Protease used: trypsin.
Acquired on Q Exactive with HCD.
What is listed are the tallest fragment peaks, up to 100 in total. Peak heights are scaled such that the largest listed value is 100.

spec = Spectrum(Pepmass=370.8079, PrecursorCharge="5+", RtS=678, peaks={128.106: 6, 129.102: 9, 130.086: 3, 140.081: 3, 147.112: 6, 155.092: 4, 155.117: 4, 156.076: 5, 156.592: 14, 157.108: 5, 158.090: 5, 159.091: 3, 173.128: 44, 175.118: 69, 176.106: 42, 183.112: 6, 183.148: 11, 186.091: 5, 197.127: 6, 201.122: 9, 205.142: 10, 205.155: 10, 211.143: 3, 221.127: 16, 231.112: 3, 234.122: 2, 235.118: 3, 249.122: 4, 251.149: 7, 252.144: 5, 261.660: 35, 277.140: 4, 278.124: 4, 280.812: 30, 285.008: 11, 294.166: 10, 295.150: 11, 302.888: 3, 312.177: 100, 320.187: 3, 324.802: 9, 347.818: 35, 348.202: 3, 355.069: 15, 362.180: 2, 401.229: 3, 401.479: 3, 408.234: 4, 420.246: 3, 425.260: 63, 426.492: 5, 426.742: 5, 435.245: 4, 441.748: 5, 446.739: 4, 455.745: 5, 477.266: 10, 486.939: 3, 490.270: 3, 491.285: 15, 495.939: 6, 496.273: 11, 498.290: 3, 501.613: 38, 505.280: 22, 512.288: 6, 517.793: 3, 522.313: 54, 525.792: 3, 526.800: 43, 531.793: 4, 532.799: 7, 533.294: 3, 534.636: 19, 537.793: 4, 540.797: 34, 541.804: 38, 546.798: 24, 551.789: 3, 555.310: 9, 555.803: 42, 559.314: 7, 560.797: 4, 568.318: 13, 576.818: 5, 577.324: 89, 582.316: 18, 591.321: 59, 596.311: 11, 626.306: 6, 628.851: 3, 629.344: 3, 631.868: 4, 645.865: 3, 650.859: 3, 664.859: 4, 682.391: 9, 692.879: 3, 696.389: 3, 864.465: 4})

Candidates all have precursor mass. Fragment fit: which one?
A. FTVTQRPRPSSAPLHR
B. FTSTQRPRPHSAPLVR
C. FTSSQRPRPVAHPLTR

A - FTVTQRPRPSSAPLHR.

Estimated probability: 99%
Ion assignments: y2^2+ = 156.59; y1-18 = 157.11; y1-17 = 158.09; y1 = 175.12; a2 = 221.13; b2-18 = 231.11; b2 = 249.12; y4^2+ = 261.66; y2-18 = 294.17; y2-17 = 295.15; y2 = 312.18; internal PLH = 348.20; y3-17 = 408.23; y3 = 425.26; y13^3+ = 501.61; y4 = 522.31; b9-18^2+ = 533.29; y14^3+ = 534.64; y10^2+ = 559.31; y15^3+ = 568.32; b10-18^2+ = 576.82; internal PRPSSA = 596.31; y11-17^2+ = 628.85; b12^2+ = 664.86; y12-17^2+ = 692.88; y8 = 864.47